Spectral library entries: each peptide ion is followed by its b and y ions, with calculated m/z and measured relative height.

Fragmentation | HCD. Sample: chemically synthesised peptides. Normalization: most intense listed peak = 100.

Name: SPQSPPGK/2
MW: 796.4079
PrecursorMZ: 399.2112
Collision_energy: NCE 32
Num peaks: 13
147.113 14 y1
185.092 35 b2
199.624 4 y4++
204.134 14 y2
301.187 41 y3
313.151 14 b3
355.695 74 y7++
398.240 100 y4
400.183 6 b4
485.272 56 y5
497.235 1 b5
613.330 22 y6
710.383 5 y7

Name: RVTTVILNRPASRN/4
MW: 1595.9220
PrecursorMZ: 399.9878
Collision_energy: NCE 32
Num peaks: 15
133.061 20 y1
256.177 5 b2
350.696 10 y6++
357.224 7 b3
384.240 5 b10+++
407.718 30 y7++
414.242 16 y11+++
447.231 4 y4
458.272 56 b4
464.260 100 y8++
520.802 91 y9++
544.284 19 y5
557.341 38 b5
570.336 11 y10++
670.425 4 b6

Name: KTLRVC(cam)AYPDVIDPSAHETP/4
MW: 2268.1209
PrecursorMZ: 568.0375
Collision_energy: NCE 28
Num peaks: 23
116.071 26 y1
217.118 2 y2
369.674 18 y7++
402.210 2 b10+++
415.239 2 b7++
427.188 6 y8++
483.220 3 y4
496.771 18 b8++
545.297 3 b9++
554.257 2 y5
602.811 82 b10++
641.289 3 y6
652.345 100 b11++
685.011 2 b18+++
708.887 9 b12++
718.693 3 b19+++
738.342 40 y7
766.401 13 b13++
829.471 4 b7
853.369 18 y8
966.453 2 y9
992.535 10 b8
1204.614 3 b10

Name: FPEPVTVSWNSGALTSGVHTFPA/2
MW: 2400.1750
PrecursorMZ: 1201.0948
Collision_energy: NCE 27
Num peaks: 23
187.108 10 y2
245.128 17 b2
374.171 22 b3
570.292 23 b5
572.283 23 y5
671.340 19 b6
671.351 19 y6
728.373 9 y7
770.408 28 b7
815.405 11 y8
916.452 13 y9
983.987 41 b19++
1014.513 53 y20++
1034.510 79 b20++
1108.045 100 b21++
1127.561 9 y22++
1156.571 11 b22++
1157.595 14 y12
1244.595 15 b11
1244.627 15 y13
1358.670 16 y14
1544.749 16 y15
1631.781 41 y16

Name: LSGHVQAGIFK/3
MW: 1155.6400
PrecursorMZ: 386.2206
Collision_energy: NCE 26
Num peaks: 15
147.113 11 y1
201.123 4 b2
204.136 1 y3++
294.181 9 y2
395.204 2 b4
450.259 24 y8++
464.287 5 y4
478.769 19 y9++
494.272 1 b5
522.285 100 y10++
535.324 6 y5
663.382 11 y6
750.389 6 b8
762.451 13 y7
863.473 1 b9

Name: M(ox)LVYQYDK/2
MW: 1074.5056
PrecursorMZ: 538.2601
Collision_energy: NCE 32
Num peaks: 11
147.113 20 y1
261.127 43 b2
262.140 17 y2
360.195 42 b3
408.200 1 y6++
425.203 43 y3
523.258 1 b4
553.262 20 y4
716.325 100 y5
815.393 96 y6
928.477 16 y7

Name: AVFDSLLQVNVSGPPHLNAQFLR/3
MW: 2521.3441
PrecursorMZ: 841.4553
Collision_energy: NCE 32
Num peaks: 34
171.113 68 b2
175.119 50 y1
288.203 11 y2
318.181 10 b3
433.208 10 b4
435.271 11 y3
499.780 19 y8++
548.307 7 y9++
563.330 6 y4
596.833 74 y10++
625.344 29 y11++
633.324 14 b6
634.367 18 y5
668.860 51 y12++
718.394 31 y13++
746.408 6 b7
748.410 45 y6
775.415 62 y14++
824.950 47 y15++
861.494 42 y7
874.467 6 b8
888.979 27 y16++
945.521 33 y17++
998.553 17 y8
1002.063 9 y18++
1095.606 48 y9
1103.092 8 y20++
1176.627 7 y21++
1192.659 54 y10
1249.680 57 y11
1336.712 100 y12
1435.781 12 y13
1549.823 26 y14
1648.892 8 y15

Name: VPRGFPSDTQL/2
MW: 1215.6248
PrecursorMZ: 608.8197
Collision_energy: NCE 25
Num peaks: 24
132.102 5 y1
197.128 2 b2
260.160 23 y2
327.690 1 b6++
353.230 4 b3
361.208 11 y3
410.251 1 b4
428.719 18 b8++
476.235 2 y4
479.243 35 b9++
543.272 100 b10++
557.319 53 b5
559.285 12 y10++
563.267 1 y5
654.372 5 b6
660.320 27 y6
741.404 16 b7
807.388 1 y7
856.431 57 b8
864.410 1 y8
957.479 58 b9
1020.511 2 y9
1085.537 15 b10
1117.564 3 y10

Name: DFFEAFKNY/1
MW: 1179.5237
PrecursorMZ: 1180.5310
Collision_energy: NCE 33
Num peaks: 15
182.081 2 y1
263.103 92 b2
296.124 26 y2
410.171 93 b3
424.219 72 y3
539.214 100 b4
571.287 30 y4
610.251 86 b5
642.325 14 y5
757.319 15 b6
771.367 6 y6
885.414 3 b7
918.436 3 y7
999.457 20 b8
1065.504 2 y8

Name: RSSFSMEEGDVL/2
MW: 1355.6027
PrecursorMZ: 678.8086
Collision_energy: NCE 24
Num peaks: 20
132.102 7 y1
231.170 17 y2
244.140 1 b2
331.172 2 b3
346.197 1 y3
413.182 7 b7++
477.703 15 b8++
478.241 8 b4
506.214 6 b9++
532.261 3 y5
563.727 35 b10++
565.273 9 b5
613.261 10 b11++
696.313 20 b6
792.344 1 y7
825.356 29 b7
954.399 12 b8
1011.420 5 b9
1126.447 100 b10
1225.515 14 b11